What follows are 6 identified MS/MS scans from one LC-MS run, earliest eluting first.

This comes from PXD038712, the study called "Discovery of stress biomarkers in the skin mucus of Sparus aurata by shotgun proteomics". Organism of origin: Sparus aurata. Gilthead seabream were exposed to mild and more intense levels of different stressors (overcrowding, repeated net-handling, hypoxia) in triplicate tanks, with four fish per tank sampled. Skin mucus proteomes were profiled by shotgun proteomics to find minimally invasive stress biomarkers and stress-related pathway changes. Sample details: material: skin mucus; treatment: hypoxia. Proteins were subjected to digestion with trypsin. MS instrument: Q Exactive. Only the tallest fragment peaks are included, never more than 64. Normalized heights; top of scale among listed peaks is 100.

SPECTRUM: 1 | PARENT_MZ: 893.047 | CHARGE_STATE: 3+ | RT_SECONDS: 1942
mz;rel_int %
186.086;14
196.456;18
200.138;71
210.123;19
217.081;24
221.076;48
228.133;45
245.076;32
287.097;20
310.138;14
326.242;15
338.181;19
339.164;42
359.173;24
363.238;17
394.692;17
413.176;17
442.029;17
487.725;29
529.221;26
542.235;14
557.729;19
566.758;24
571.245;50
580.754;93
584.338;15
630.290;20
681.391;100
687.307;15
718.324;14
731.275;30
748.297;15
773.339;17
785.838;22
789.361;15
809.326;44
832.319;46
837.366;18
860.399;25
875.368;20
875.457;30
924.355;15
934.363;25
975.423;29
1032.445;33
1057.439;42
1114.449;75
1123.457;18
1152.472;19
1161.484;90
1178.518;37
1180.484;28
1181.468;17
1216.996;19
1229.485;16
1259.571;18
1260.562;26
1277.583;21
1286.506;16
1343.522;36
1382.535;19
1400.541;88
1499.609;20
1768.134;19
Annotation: internal QG 186.086; a2 200.138; b2-H2O 210.123; y2 221.076; b2 228.133; internal GGGD 287.097; b3-H2O 338.181; b3-NH3 339.164; b7-H2O++ 359.173; b8-H2O++ 394.692; b10-H2O++ 487.725; y10++ 529.221; y11++ 557.729; y6 571.245; b12-H2O++ 580.754; b13-H2O++ 630.290; b15-H2O++ 687.307; b7-NH3 718.324; y7 731.275; b17-H2O++ 773.339; b8-NH3 789.361; y8 832.319; b9-NH3 860.399; b10-NH3 975.423; b11-NH3 1032.445; y10 1057.439; y11 1114.449; y25-H2O++ 1152.472; y25++ 1161.484; b12 1178.518; y26-NH3++ 1216.996; y12 1229.485; b13-H2O 1259.571; b13-NH3 1260.562; b13 1277.583; y13 1286.506; y14 1343.522; y15-H2O 1382.535; y15 1400.541; y16 1499.609
Assignment: QVQGQGHAADGEVGGGDGPQTC(cam)HGGVSD
Conf.: probable, 90%
Share of listed intensity explained: 70%
Bond coverage: 13 of 27
Observed mass: 2676.119 Da

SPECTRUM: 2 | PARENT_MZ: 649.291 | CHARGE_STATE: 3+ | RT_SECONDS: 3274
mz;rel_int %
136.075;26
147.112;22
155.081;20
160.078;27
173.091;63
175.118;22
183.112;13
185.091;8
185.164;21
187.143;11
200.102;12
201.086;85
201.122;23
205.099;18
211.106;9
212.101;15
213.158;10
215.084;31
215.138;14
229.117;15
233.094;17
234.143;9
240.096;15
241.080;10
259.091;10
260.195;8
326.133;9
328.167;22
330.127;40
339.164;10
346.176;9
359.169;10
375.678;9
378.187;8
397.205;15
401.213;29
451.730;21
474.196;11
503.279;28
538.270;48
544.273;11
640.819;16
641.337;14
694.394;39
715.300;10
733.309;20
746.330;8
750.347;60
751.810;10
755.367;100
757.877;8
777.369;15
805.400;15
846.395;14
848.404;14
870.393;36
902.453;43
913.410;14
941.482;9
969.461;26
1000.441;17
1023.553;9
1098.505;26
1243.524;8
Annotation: imm Y 136.075; y1 175.118; a2 205.099; b2-H2O 215.084; b2 233.094; b3-H2O 328.167; b3 346.176; y6++ 375.678; y3 401.213; y4 538.270; y6 750.347; y7 913.410; y8 1000.441; y10 1243.524
Assignment: MTLVEEDQSYPDHPER
Conf.: confident, 99%
Share of listed intensity explained: 25%
Bond coverage: 9 of 15
Observed mass: 1944.851 Da

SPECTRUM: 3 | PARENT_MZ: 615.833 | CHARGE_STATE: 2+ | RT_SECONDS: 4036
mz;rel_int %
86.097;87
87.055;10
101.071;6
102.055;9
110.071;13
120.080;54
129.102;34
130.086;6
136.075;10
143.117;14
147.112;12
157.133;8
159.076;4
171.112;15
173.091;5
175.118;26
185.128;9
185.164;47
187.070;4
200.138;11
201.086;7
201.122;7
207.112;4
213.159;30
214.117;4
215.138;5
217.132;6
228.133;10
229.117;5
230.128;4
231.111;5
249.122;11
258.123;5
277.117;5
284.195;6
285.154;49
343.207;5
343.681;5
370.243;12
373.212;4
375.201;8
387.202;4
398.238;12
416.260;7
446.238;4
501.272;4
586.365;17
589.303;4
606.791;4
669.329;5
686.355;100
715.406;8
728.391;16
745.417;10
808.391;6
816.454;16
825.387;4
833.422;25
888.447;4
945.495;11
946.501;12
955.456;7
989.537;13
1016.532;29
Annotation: imm L/I 86.097; imm N 87.055; imm F 120.080; a2 143.117; internal GT 159.076; b2 171.112; y1 175.118; internal NL-CO 200.138; internal VN 214.117; internal NL 228.133; b3 285.154; y7++ 343.681; a4 370.243; internal NLF 375.201; b4 398.238; y6 589.303; y7-NH3 669.329; y7 686.355; y8 833.422; y9 946.501
Assignment: AVNLFPAGTNAR
Conf.: confident, 99%
Share of listed intensity explained: 52%
Bond coverage: 6 of 11
Observed mass: 1229.651 Da
Further peaks fit a co-eluting peptide: VLAETEGILQR [z=2] - b2 213.159; b3 284.195; y3 416.260; y5 586.365; y6 715.406; y7 816.454; y8 945.495; y9 1016.532

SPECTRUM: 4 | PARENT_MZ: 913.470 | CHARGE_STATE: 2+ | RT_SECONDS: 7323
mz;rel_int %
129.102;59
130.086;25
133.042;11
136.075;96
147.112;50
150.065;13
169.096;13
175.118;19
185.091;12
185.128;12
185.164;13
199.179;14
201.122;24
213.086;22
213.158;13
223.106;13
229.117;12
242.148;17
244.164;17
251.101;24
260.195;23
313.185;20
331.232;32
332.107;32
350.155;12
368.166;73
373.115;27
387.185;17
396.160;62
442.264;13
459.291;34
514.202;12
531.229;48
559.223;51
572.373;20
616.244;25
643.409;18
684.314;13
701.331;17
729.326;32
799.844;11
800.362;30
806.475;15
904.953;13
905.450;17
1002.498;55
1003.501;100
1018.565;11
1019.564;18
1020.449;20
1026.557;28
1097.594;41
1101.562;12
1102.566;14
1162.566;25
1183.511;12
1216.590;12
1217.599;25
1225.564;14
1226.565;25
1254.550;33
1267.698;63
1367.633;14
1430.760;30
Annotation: y1-H2O 129.102; y1-NH3 130.086; imm Y 136.075; y1 147.112; internal IA 185.128; internal LQ 242.148; y2 260.195; internal ALQ 313.185; y3 331.232; a4 368.166; b4 396.160; y4-NH3 442.264; y4 459.291; a5 531.229; b5 559.223; y5 572.373; b6 616.244; y6 643.409; b13++ 684.314; a7 701.331; b7 729.326; b8 800.362; y7 806.475; prec-NH3++ 904.953; prec-NH3++ isotope 905.450; b10 1020.449; y9 1026.557; y10 1097.594; b11 1183.511; b12 1254.550; y12 1267.698; b13 1367.633; y13 1430.760
Assignment: GSNHYGIAGYYALQALK
Conf.: probable, 90%
Share of listed intensity explained: 62%
Bond coverage: 12 of 16
Observed mass: 1824.925 Da

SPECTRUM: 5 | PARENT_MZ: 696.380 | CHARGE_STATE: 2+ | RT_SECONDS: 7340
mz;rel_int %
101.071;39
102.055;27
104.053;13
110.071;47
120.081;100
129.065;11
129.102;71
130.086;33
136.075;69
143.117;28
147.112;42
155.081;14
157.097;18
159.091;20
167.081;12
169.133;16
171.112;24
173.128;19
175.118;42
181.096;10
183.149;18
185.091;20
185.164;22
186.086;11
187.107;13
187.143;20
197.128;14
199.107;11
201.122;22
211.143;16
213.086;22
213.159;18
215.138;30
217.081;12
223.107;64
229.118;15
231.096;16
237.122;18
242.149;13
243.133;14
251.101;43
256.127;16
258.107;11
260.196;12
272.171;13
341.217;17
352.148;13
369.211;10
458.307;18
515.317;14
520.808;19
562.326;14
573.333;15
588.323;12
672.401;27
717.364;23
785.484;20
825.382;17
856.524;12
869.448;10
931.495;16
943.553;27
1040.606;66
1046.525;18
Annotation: imm Y 136.075; y1 175.118; a2 223.107; b2 251.101; internal PSA 256.127; b3 352.148; internal PSAL 369.211; y4 458.307; y10++ 520.808; y11-H2O++ 562.326; y5 573.333; y6 672.401; y7 785.484; y8 856.524; y9 943.553; y10 1040.606
Assignment: SYTPSALVDLVAR
Conf.: confident, 99%
Share of listed intensity explained: 31%
Bond coverage: 9 of 12
Observed mass: 1390.745 Da

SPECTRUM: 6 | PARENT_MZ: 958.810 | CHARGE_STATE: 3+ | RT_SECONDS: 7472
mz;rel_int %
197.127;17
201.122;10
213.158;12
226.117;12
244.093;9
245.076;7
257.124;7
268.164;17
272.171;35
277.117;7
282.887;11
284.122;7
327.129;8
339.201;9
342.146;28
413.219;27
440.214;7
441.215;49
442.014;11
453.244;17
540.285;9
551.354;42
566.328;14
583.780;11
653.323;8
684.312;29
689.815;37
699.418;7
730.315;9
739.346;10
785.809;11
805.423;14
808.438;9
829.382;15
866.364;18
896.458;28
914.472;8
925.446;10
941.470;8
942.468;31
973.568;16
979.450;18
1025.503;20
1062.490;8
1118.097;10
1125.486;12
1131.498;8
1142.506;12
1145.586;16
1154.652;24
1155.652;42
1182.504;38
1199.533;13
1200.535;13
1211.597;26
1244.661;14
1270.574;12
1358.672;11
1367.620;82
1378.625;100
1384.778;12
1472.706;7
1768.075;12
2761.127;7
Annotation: b2 213.158; internal PAG 226.117; internal AAN 257.124; internal PVA 268.164; internal QIP 339.201; b4-NH3 441.215; internal NQIP 453.244; internal PVAANL 566.328; y13++ 684.312; b7 829.382; y8 866.364; a8 914.472; b8-NH3 925.446; b8 942.468; y9 979.450; y10-NH3 1125.486; y10 1142.506; y11-NH3 1182.504; y11 1199.533; y11 isotope 1200.535; y12 1270.574; y13 1367.620
Assignment: VIMNENQIPVAANLPAGYLSC(cam)QEGASK
Conf.: probable, 90%
Share of listed intensity explained: 38%
Bond coverage: 9 of 26
Observed mass: 2873.408 Da